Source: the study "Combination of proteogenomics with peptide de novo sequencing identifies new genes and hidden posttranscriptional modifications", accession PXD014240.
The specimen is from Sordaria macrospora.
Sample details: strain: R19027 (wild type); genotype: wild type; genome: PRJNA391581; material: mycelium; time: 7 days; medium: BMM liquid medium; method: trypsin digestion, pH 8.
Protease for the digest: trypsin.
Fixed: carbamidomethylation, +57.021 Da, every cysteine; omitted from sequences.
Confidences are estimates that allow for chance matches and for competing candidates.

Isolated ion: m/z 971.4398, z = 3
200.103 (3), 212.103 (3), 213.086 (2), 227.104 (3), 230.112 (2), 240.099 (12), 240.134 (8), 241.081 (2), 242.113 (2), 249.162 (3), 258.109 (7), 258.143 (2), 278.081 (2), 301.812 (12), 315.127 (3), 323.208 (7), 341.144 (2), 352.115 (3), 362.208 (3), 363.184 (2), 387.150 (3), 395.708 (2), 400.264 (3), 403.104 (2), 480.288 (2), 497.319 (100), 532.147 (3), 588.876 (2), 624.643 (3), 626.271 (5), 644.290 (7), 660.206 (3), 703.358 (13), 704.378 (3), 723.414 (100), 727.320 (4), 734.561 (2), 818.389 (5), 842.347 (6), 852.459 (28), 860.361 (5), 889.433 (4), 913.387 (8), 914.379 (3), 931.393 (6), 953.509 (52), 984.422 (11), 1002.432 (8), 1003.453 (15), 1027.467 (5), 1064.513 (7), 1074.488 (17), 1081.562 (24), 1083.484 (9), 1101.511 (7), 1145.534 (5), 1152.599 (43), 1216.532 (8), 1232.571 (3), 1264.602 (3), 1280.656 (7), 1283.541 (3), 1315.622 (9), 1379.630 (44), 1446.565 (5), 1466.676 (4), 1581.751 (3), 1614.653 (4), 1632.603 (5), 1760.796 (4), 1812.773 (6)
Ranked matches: {"EQEKETDAAVDDDGEQAQTEPEPPKR": 0.99}
Modified residues: none | Formula: C118H186N34O52 | Share of listed intensity explained: 72% | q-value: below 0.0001 | Protein: Uncharacterized protein (SMACR_03470, A0A8S8ZVP4) | Location: 1592-1617 | Measured neutral mass: 2911.298 Da | Stretches of unproven order: E1-Q2, K4-E5, T6-D7, G14-E15, P21-E22, P24-R26
Fragment annotation:
  400.264 y3
  497.319 y4
  249.162 y4(2+)
  723.414 y6
  362.208 y6(2+)
  852.459 y7
  953.509 y8
  1081.562 y9
  1152.599 y10
  1280.656 y11
  1581.751 y14
  258.109 b2
  387.150 b3
  644.290 b5
  860.361 b7
  931.393 b8
  1002.432 b9
  1101.511 b10
  1216.532 b11
  1446.565 b13
  480.288 y4-17
  240.099 b2-18
  241.081 b2-17
  626.271 b5-18
  727.320 b6-18
  842.347 b7-18
  913.387 b8-18
  914.379 b8-17
  984.422 b9-18
  1083.484 b10-18
  1614.653 b15-18
  230.112 a2
  200.103 int QA
  227.104 int EP
  240.134 int EK-18
  258.143 int EK
  315.127 int GEQ
  323.208 int PPK